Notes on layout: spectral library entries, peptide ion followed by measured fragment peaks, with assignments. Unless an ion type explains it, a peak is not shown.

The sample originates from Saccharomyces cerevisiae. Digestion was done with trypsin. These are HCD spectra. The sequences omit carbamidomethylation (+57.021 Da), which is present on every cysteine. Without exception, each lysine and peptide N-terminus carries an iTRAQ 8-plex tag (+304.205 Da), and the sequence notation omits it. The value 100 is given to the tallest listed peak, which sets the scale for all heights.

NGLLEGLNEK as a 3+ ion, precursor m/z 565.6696
143.118 10 (internal-GL-CO)
159.077 1 (internal-EG-CO)
169.061 3 (internal-EG-H2O)
171.113 3 (internal-GL)
187.071 3 (internal-EG)
215.139 3 (internal-LE-CO)
216.098 2 (internal-NE-CO)
226.082 4 (internal-NE-H2O)
226.164 2 (y1++)
228.134 2 (internal-LN)
243.134 8 (internal-LE)
244.093 2 (internal-NE)
281.680 2 (y2-H2O++)
282.144 1 (internal-LEG-H2O)
285.156 1 (internal-GLN)
300.155 4 (internal-LEG)
305.214 18 (intact tag)
391.263 2 (a1+)
419.257 18 (b1+)
448.284 4 (a2+)
451.320 34 (y1+)
476.279 76 (b2+)
561.368 41 (a3+)
562.349 3 (y2-H2O+)
572.337 3 (b3-NH3+)
580.363 14 (y2+)
589.363 100 (b3+)
674.452 6 (a4+)
677.379 9 (y3-NH3+)
685.421 2 (b4-NH3+)
694.405 13 (y3+)
702.447 31 (b4+)
790.461 1 (y4-NH3+)
803.494 3 (a5+)
831.490 10 (b5+)
847.482 1 (y5-NH3+)
864.513 2 (y5+)
870.500 1 (b6-H2O+)
888.510 17 (b6+)
Assignment confidence: high

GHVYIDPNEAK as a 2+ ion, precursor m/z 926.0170
237.135 9 (internal-HV)
305.215 20 (intact tag)
362.236 31 (b1+)
451.319 30 (y1+)
471.300 34 (a2+)
499.295 100 (b2+)
522.358 23 (y2+)
570.368 37 (a3+)
598.363 74 (b3+)
733.432 16 (a4+)
761.427 60 (b4+)
846.516 13 (a5+)
862.495 67 (y5+)
874.510 20 (b5+)
989.537 71 (b6+)
1329.683 9 (b9+)
Assignment confidence: high

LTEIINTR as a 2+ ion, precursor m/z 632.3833
158.092 18 (y1-NH3+)
175.119 70 (y1+)
259.140 17 (y2-NH3+)
276.167 24 (y2+)
305.214 13 (intact tag)
326.171 12 (internal-TEI-H2O)
329.182 7 (internal-INT)
341.218 7 (internal-IIN)
344.182 38 (internal-TEI)
373.183 34 (y3-NH3+)
390.210 15 (y3+)
390.304 18 (a1+)
418.298 28 (b1+)
457.266 7 (internal-TEII)
486.267 7 (y4-NH3+)
501.336 6 (b2-H2O+)
503.294 16 (y4+)
519.346 16 (b2+)
599.350 5 (y5-NH3+)
616.377 58 (y5+)
620.394 12 (a3+)
630.378 4 (b3-H2O+)
648.388 100 (b3+)
733.477 12 (a4+)
745.420 11 (y6+)
761.472 38 (b4+)
846.467 22 (y7+)
874.555 8 (b5+)
Assignment confidence: high